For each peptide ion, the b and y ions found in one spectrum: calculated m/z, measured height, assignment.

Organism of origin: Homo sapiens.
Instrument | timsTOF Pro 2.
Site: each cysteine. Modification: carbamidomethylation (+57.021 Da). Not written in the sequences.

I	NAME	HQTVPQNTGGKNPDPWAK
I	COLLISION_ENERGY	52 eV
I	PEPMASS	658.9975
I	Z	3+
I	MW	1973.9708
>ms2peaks
1509.74=15 "y14"
1474.70=7 "b14"
1412.69=12 "y13"
1284.63=17 "y12"
1170.59=9 "y11"
1148.58=6 "b11"
1069.54=12 "y10"
1020.49=5 "b10"
1012.52=9 "y9"
963.46=14 "b9"
955.50=24 "y8"
827.40=15 "y7"
805.40=13 "b7"
755.38=18 "y14++"
737.86=26 "b14++"
713.36=46 "y6"
691.35=27 "b6"
616.31=13 "y5"
563.29=15 "b5"
501.28=100 "y4"
466.24=38 "b4"
414.21=15 "y7++"
404.23=30 "y3"
403.20=14 "b7++"
367.17=68 "b3"
357.18=24 "y6++"
282.15=17 "b5++"
266.12=52 "b2"
218.15=18 "y2"

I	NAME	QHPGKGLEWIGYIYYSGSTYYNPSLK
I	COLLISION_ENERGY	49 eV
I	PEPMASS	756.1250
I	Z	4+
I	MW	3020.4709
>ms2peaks
1379.65=53 "y12"
1216.58=48 "y11"
1129.55=64 "y10"
1072.53=10 "y9"
884.45=64 "y7"
721.39=100 "y6"
683.85=30 "b12++"
558.32=81 "y5"
266.12=68 "b2"

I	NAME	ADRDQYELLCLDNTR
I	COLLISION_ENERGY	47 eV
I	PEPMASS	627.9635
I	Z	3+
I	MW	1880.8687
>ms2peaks
1377.65=25 "b11"
1133.56=48 "y9"
1104.53=61 "b9"
1004.52=24 "y8"
991.45=55 "b8"
891.44=53 "y7"
878.36=65 "b7"
778.35=61 "y6"
749.32=96 "b6"
689.33=75 "b11++"
586.26=93 "b5"
458.20=100 "b4"
390.21=83 "y3"

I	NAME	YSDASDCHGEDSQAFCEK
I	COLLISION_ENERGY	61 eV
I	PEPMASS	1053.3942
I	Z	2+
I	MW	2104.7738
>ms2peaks
1122.38=68 "b10"
984.41=70 "y8"
936.32=31 "b8"
869.38=77 "y7"
799.26=83 "b7"
782.35=89 "y6"
654.29=100 "y5"
639.23=91 "b6"
583.25=62 "y4"
524.20=57 "b5"
437.17=88 "b4"

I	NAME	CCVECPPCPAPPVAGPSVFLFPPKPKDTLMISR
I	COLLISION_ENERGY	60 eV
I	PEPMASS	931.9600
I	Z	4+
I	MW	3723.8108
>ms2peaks
1382.78=40 "y12"
1285.73=77 "y11"
1283.22=100 "y24++"
1247.70=93 "y23++"

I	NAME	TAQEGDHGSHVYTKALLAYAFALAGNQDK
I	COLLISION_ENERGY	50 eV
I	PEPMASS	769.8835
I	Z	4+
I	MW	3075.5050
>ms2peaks
1582.72=38 "b15"
1565.83=14 "y15"
1494.80=48 "y14"
1383.59=33 "b13"
1282.54=54 "b12"
1197.59=38 "y11"
1119.48=54 "b11"
1057.52=42 "b20++"
1034.53=37 "y10"
1020.41=41 "b10"
963.49=49 "y9"
940.47=50 "b18++"
904.95=36 "b17++"
883.35=42 "b9"
848.41=25 "b16++"
816.42=100 "y8"
796.32=30 "b8"
791.87=75 "b15++"
745.38=43 "y7"
739.30=70 "b7"
641.78=57 "b12++"
632.30=74 "y6"
561.26=64 "y5"
560.24=66 "b11++"
510.71=74 "b10++"
504.24=68 "y4"
487.21=53 "b5"
430.19=44 "b4"
390.20=64 "y3"

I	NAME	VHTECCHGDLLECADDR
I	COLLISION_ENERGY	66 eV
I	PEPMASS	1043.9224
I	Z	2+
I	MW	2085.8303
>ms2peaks
1912.73=4 "b16"
1850.71=25 "y15"
1797.70=14 "b15"
1749.66=31 "y14"
1682.67=23 "b14"
1620.62=32 "y13"
1611.63=23 "b13"
1460.59=38 "y12"
1451.60=9 "b12"
1322.56=35 "b11"
1300.56=46 "y11"
1209.48=36 "b10"
1163.50=92 "y10"
1106.48=47 "y9"
1096.39=44 "b9"
991.45=44 "y8"
981.37=12 "b8"
924.35=31 "b7"
878.37=52 "y7"
787.29=18 "b6"
765.28=57 "y6"
636.24=62 "y5"
627.26=26 "b5"
476.21=39 "y4"
467.22=27 "b4"
405.17=25 "y3"
338.18=60 "b3"
290.15=100 "y2"
237.13=31 "b2"

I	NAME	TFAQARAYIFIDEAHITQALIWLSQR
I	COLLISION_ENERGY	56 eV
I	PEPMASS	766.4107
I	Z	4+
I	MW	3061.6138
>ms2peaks
1734.86=20 "b15"
1665.91=17 "y14"
1597.80=13 "b14"
1526.76=31 "b13"
1465.83=4 "y12"
1397.72=22 "b12"
1328.77=36 "y11"
1282.69=31 "b11"
1280.67=23 "b22++"
1215.68=16 "y10"
1187.63=11 "b21++"
1169.61=12 "b10"
1114.64=13 "y9"
1022.54=20 "b9"
986.58=18 "y8"
975.00=24 "b17++"
947.51=3 "y16++"
915.54=11 "y7"
909.46=16 "b8"
802.46=34 "y6"
746.39=29 "b7"
689.37=100 "y5"
675.36=16 "b6"
503.29=26 "y4"
448.22=27 "b4"
390.21=25 "y3"
345.19=15 "y5++"
338.18=32 "b6++"
320.16=16 "b3"
303.18=24 "y2"
249.12=21 "b2"

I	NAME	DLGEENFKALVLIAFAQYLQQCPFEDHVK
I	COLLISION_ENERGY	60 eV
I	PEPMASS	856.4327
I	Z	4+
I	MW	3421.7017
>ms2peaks
1597.80=24 "y27++"
1563.73=16 "y12"
1513.83=8 "b14"
1440.25=6 "y24++"
1400.66=16 "y11"
1329.70=8 "b12"
1287.58=25 "y10"
1276.65=38 "b22++"
1245.65=38 "y21++"
1216.62=81 "b11"
1159.52=48 "y9"
1132.60=47 "b20++"
1117.55=86 "b10"
1068.57=8 "b19++"
1031.46=67 "y8"
1004.47=81 "b9"
933.43=35 "b8"
871.43=100 "y7"
866.47=29 "b16++"
846.40=6 "y13++"
805.34=47 "b7"
774.38=29 "y6"
757.42=18 "b14++"
700.84=52 "y11++"
658.27=54 "b6"
644.29=44 "y10++"
627.31=16 "y5"
608.81=37 "b11++"
544.22=48 "b5"
516.23=19 "y8++"
498.27=6 "y4"
415.18=70 "b4"
383.24=49 "y3"
246.18=56 "y2"

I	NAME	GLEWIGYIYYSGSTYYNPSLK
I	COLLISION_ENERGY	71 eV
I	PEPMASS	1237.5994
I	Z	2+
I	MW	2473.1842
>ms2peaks
1988.96=43 "y17"
1875.88=56 "y16"
1818.86=41 "y15"
1655.80=61 "y14"
1542.71=85 "y13"
1489.70=44 "b13"
1379.65=69 "y12"
1258.61=42 "b10"
1216.58=77 "y11"
1129.55=71 "y10"
1095.55=41 "b9"
1072.53=62 "y9"
985.50=48 "y8"
932.49=9 "b8"
884.45=49 "y7"
819.40=68 "b7"
721.39=49 "y6"
656.34=60 "b6"
599.32=100 "b5"
558.32=90 "y5"
486.23=56 "b4"
444.28=65 "y4"
300.16=92 "b3"